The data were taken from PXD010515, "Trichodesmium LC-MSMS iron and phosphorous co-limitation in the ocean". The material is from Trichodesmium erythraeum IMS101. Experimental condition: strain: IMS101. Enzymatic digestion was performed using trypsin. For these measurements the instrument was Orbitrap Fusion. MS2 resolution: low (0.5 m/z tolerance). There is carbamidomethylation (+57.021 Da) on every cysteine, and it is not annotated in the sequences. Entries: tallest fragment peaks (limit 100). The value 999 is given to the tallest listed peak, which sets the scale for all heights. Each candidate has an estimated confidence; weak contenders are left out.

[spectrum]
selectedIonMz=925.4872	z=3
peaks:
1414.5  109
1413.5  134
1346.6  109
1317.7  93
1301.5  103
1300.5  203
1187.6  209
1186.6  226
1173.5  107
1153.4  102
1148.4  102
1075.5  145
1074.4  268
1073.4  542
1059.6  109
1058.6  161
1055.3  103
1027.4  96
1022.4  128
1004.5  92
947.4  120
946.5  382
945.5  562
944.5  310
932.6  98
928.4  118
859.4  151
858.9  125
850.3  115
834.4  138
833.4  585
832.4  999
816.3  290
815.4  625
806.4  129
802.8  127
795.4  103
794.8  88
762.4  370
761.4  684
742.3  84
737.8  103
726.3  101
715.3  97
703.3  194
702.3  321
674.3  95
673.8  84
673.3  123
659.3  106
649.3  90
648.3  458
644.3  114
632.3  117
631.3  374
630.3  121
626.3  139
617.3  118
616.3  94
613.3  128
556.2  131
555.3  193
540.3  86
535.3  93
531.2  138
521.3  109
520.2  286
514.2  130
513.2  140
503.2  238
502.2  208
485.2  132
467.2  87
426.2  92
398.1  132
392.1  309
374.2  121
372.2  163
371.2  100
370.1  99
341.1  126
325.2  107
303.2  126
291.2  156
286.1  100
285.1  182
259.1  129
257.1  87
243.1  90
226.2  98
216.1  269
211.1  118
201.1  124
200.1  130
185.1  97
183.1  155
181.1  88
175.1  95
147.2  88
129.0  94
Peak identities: 147.2: y1, 291.2: y3, 392.1: y4, 520.2: y5, 648.3: y6, 761.4: y7, 832.4: y8, 945.5: y9, 1058.6: y10, 1187.6: y11, 659.3: y12²⁺, 715.3: y13²⁺, 216.1: b2, 303.2: b3, 531.2: b5, 644.3: b6, 673.3: b12²⁺, 794.8: b14²⁺, 858.9: b15²⁺, 502.2: y5-H2O, 630.3: y6-H2O, 815.4: y8-NH3, 928.4: y9-NH3, 944.5: y17-H2O²⁺, 285.1: b3-H2O, 398.1: b4-H2O, 616.3: a6, 503.2: y5-NH3 or a5, 521.3: y5+i, 649.3: y6+i, 762.4: y7+i, 816.3: y8-NH3+i, 833.4: y8+i, 946.5: y9+i, 1059.6: y10+i
Peptide: SQSIDIPKVDDFLEELLAIQQTGSK, high
Formula: C122H200N30O43; Calculated monoisotopic mass: 2773.4386 Da; Explained intensity: 51%; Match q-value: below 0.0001; Protein match: DNA recombination-mediator protein A (Tery_2745, Q110Z5); Organism: Trichodesmium erythraeum; Precursor neutral mass: 2773.440 Da; Residues whose order the peaks leave open: S1-Q2, I4-D5, P7-F12, G23-S24